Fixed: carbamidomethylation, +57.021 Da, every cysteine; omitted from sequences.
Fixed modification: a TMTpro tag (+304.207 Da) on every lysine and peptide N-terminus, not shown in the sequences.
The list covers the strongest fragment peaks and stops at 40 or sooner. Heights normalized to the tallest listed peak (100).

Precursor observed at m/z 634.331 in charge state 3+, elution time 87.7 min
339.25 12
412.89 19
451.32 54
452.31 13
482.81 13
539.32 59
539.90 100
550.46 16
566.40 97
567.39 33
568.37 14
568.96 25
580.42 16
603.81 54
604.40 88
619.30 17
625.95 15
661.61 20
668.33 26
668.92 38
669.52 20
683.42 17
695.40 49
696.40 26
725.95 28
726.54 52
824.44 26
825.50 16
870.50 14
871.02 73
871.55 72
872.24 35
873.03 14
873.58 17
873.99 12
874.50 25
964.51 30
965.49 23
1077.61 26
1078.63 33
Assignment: GYFEYIEEN(deam)K
Match confidence: firm
Mods: deamidation on N9
Theoretical neutral mass: 1899.9751 Da
Matched intensity: 44%
Cleavages seen: 5 of 9
Protein match: Heterogeneous nuclear ribonucleoprotein U (HNRNPU, Q00839)
Protein positions: 256-265
Species: Homo sapiens
Observed mass: 1899.971 Da
Residues whose order the peaks leave open: G1-Y5
Annotated peaks:
566.40,y2
539.32,b6²⁺
451.32,y1
603.81,b7²⁺
695.40,y3
567.39,y2+i
964.51,b5
725.95,b9²⁺
668.33,b8²⁺
696.40,y3+i
824.44,y4
1077.61,b6
965.49,b5+i
412.89,y4²⁺
825.50,y4+i
452.31,y1+i
482.81,b5²⁺

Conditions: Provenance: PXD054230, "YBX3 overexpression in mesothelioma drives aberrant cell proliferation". The sample was prepared from Homo sapiens. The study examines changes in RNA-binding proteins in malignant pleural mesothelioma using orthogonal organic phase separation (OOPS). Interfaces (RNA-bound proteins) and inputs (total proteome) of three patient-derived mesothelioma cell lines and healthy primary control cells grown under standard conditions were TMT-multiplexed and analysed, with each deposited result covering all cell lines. Recorded for this sample: material: cultured cells; extract: OOPS interface (RNA-bound proteins); mixed conditions: mesothelioma patient-derived cell lines 7T, 8T, 13T and healthy primary control cells. Proteolysis: trypsin. MS/MS on Orbitrap Fusion Lumos, fragmentation by CID. MS2 resolution: low (0.5 m/z tolerance).